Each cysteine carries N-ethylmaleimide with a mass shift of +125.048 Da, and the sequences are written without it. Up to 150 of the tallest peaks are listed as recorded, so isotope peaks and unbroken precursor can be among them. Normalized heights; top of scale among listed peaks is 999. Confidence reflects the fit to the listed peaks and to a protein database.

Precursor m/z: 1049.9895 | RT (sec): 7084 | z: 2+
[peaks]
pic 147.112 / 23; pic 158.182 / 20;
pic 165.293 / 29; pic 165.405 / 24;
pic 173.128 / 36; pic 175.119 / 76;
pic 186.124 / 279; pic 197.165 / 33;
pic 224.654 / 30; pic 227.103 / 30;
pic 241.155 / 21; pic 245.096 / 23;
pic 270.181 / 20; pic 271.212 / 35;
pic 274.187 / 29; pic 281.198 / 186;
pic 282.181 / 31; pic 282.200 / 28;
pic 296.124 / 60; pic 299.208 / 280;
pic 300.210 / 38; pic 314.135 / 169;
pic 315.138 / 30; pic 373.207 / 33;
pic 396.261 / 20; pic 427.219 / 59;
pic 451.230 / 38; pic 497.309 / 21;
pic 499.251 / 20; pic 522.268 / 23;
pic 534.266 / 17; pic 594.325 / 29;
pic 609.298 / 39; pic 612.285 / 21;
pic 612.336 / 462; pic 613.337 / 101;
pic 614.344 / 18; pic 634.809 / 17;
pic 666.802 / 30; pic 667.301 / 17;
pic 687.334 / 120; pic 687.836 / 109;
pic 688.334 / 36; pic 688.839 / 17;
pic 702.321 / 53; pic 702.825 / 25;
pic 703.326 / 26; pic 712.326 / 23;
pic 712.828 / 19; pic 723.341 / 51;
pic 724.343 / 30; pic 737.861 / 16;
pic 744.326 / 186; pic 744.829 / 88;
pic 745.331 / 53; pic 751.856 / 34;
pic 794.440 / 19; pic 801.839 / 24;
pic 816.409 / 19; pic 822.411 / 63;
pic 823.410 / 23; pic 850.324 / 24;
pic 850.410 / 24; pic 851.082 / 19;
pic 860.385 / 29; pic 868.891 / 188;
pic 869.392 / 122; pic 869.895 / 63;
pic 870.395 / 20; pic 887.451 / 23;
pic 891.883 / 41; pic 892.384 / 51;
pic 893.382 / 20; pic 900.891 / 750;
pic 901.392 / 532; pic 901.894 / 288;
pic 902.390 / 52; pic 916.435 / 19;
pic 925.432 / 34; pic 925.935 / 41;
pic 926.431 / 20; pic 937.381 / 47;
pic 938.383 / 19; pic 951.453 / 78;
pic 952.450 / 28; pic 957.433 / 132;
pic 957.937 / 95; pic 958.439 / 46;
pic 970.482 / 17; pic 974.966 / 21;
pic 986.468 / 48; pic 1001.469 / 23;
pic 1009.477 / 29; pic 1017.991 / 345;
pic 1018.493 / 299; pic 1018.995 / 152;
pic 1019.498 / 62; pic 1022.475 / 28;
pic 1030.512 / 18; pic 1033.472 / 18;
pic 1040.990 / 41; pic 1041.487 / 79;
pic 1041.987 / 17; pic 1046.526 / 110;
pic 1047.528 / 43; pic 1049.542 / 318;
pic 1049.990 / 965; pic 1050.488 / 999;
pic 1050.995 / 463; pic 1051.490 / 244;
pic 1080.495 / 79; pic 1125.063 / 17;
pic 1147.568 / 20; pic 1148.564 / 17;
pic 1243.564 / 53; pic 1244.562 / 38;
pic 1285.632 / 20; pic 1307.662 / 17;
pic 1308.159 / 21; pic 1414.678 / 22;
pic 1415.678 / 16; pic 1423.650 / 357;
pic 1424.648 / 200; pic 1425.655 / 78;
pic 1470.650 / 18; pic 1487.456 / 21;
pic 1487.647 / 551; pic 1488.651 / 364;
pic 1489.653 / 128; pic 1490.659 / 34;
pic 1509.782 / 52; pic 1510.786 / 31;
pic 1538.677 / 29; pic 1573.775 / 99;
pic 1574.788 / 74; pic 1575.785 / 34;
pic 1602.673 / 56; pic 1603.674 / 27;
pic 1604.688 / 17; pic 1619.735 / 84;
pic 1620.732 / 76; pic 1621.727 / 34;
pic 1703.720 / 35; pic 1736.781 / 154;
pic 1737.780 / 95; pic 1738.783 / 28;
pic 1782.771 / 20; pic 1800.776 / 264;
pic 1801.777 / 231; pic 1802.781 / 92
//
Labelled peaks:
- y1, 175.119
- b2, 186.124
- int PM(ox), 245.096
- a3, 271.212
- b3-H2O, 281.198
- b3-NH3, 282.181
- b3-H2O isotope, 282.200
- int PTD-H2O, 296.124
- b3, 299.208
- b3 isotope, 300.210
- int PTD, 314.135
- int PTD isotope, 315.138
- b4, 396.261
- int IPTD, 427.219
- y3, 451.230
- b5, 497.309
- y4, 522.268
- b6-H2O, 594.325
- y5, 609.298
- b6, 612.336
- b6 isotope, 613.337
- b6 2nd isotope, 614.344
- y12-CH4SO++, 712.326
- y12-CH4SO++ isotope, 712.828
- y6, 723.341
- y6 isotope, 724.343
- y12++, 744.326
- y12++ isotope, 744.829
- y12++ 2nd isotope, 745.331
- y13++, 801.839
- y7, 822.411
- y7 isotope, 823.410
- y15-CH4SO++, 868.891
- y15-CH4SO++ isotope, 869.392
- y15-CH4SO++ 2nd isotope, 869.895
- y15-CH4SO++ 3rd isotope, 870.395
- y15-H2O++, 891.883
- y15-NH3++, 892.384
- y15++, 900.891
- y15++ isotope, 901.392
- y15++ 2nd isotope, 901.894
- y15++ 3rd isotope, 902.390
- y16-CH4SO++, 925.432
- y16-CH4SO++ isotope, 925.935
- y16-CH4SO++ 2nd isotope, 926.431
- y8, 951.453
- y8 isotope, 952.450
- y16++, 957.433
- y16++ isotope, 957.937
- y16++ 2nd isotope, 958.439
- b9-H2O, 1001.469
- precursor-CH4SO++, 1017.991
- precursor-CH4SO++ isotope, 1018.493
- precursor-CH4SO++ 2nd isotope, 1018.995
- precursor-CH4SO++ 3rd isotope, 1019.498
- precursor-H2O++, 1040.990
- precursor-NH3++, 1041.487
- precursor-NH3++ isotope, 1041.987
- precursor++, 1049.990
- precursor++ isotope, 1050.488
- precursor++ 2nd isotope, 1050.995
- precursor++ 3rd isotope, 1051.490
- y9, 1080.495
- y10, 1243.564
- y10 isotope, 1244.562
- y12-CH4SO, 1423.650
- y12-CH4SO isotope, 1424.648
- y12-CH4SO 2nd isotope, 1425.655
- y12, 1487.647
- y12 isotope, 1488.651
- y12 2nd isotope, 1489.653
- y12 3rd isotope, 1490.659
- y13-CH4SO, 1538.677
- y13, 1602.673
- y13 isotope, 1603.674
- y13 2nd isotope, 1604.688
- y14, 1703.720
- y15-CH4SO, 1736.781
- y15-CH4SO isotope, 1737.780
- y15-CH4SO 2nd isotope, 1738.783
- y15-H2O, 1782.771
- y15, 1800.776
- y15 isotope, 1801.777
- y15 2nd isotope, 1802.781
Peptide matches:
1. GKIPTDPM(ox)YEEVNSAFER (0.99)
Modified residues: oxidation on M8
Theoretical neutral mass: 2097.9677 Da
Taxon: Drosophila melanogaster
Precursor neutral mass: 2097.964 Da

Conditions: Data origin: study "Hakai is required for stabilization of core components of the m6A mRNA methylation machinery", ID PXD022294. Species sampled: Drosophila melanogaster. The sample: strain: S2R+; material: cells; genotype: control knockdown (lacZ dsRNA). The proteins had been digested by trypsin. The peptide ions were fragmented by HCD; the mass spectrometer was Q Exactive Plus.